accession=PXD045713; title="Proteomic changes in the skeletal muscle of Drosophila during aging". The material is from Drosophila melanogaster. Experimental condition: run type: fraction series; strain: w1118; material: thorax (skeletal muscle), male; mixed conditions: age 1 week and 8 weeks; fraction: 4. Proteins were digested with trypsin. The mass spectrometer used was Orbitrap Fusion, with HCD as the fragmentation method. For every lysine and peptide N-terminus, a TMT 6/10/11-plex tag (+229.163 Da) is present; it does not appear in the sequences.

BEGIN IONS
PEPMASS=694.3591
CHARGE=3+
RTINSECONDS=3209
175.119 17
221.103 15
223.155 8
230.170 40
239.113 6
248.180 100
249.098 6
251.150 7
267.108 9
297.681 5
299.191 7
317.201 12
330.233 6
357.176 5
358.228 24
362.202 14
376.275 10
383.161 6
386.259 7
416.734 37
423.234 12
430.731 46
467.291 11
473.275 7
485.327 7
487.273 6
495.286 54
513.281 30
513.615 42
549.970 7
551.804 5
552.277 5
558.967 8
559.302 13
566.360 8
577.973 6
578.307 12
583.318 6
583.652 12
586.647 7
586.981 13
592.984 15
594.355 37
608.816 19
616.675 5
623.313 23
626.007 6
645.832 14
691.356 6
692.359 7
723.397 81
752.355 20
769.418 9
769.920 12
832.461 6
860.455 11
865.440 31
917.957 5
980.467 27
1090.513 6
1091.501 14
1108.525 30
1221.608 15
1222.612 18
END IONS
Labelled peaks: 175.12 y1 +R, 423.23 y3 +FT, 552.28 y4 +E, 623.31 y5 +A, 752.36 y6 +E, 865.44 y7 +I, 980.47 y8 +D, 1108.53 y9 +Q, 1221.61 y10 +L, 358.23 b1 +Q, 495.29 b2 +H, 594.36 b3 +V, 297.68 b3^2, 723.40 b4 +E, 362.20 b4^2, 860.46 b5 +H, 430.73 b5^2, 487.27 b6^2 +L, 608.82 b8^2 +QD, 1090.51 y9-H2O, 1091.50 y9-NH3, 330.23 a1, 467.29 a2, 566.36 a3, 832.46 a5, 223.16 int. HL-CO, 239.11 int. EH-CO, 249.10 int. EH-H2O, 251.15 int. HL, 267.11 int. EH, 357.18 int. LQD, 230.17 cleaved tag, 1222.61 y10 M+1
Candidates:
1) QHVEHLQDIEAEFTR	very high
Precursor error: +0.7 ppm
Intensity explained: 58%
Backbone bonds with an ion: 13 of 14
Neutral mass: 2080.055 Da
Order taken from the database: F13-T14